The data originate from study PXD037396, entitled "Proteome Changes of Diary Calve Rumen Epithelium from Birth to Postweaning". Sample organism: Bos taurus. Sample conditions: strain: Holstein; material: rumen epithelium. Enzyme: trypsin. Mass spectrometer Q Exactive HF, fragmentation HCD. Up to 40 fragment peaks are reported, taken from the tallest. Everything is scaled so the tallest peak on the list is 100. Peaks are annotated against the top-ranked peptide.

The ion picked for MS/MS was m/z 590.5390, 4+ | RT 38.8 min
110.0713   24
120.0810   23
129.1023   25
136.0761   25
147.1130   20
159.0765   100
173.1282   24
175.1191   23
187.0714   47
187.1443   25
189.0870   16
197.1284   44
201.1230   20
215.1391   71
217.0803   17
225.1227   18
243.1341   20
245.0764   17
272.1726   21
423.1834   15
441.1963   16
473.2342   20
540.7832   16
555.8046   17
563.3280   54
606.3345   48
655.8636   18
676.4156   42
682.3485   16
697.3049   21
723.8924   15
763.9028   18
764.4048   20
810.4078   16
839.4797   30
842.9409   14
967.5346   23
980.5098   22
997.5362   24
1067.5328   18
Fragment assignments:
mz,ion
175.12,y1 +R
272.17,y2 +P
563.33,y4 +YK
676.42,y5 +L
839.48,y6 +Y
967.53,y7 +Q
723.89,y11^2
842.94,y13^2 +TH
187.07,b2 +DA
159.08,a2
110.07,imm(H)
136.08,imm(Y)
Top hit: DAEDMITHHTLQQYLYKPR (confident)
Modified residues: none | Bond coverage: 9 of 18 | Protein: Sodium/hydrogen exchanger (SLC9A3, F1MU00) | Position in protein: 613-631 | Taxon: Bos taurus | Observed mass: 2358.127 Da | Order not fixed by the main ion series: D1-A2, E3-I6, T7-H8, H9-Q12, Y16-K17